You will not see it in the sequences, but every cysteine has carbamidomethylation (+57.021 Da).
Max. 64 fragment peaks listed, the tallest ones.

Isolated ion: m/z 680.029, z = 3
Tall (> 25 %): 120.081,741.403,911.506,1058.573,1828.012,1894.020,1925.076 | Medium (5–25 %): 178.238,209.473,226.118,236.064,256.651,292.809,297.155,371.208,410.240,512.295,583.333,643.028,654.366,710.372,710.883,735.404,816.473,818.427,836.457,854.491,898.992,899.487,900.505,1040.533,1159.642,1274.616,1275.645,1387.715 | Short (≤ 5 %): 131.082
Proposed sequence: SGPPQALLDTFGISAAHVTR, probability 99%
Modifications: none
Elemental formula: C90H144N26O28
Bond coverage: 11 of 19
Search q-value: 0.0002
Source protein: transketolase (LOC113499721, A0A7E5W6G7)
Residues: 595-614
Order not fixed by the main ion series: S1-G2, P4-L7, L8-D9, H17-R20
Explained peaks: 120.081: Imm-F, 226.118: PQ internal, 256.651: y4²⁺, 297.155: PQA internal, 371.208: y7²⁺, 410.240: PQAL internal, 512.295: y4, 583.333: y5, 654.366: y6, 741.403: y7, 854.491: y8, 898.992: y17²⁺, 911.506: y9, 1058.573: y10, 1159.642: y11, 1387.715: y13, 1894.020: y18

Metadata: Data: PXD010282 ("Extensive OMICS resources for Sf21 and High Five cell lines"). Species listed for the study: Spodoptera frugiperda and Trichoplusia ni. The sample: strain: High Five; material: cells; extract: tryptic peptides, high pH reversed-phase prefractionated; method: MaxQuant Andromeda peak list, HCD FTMS. The proteins underwent trypsin digestion. Fragment m/z values are singly charged equivalents where a charge could be assigned, and as recorded otherwise.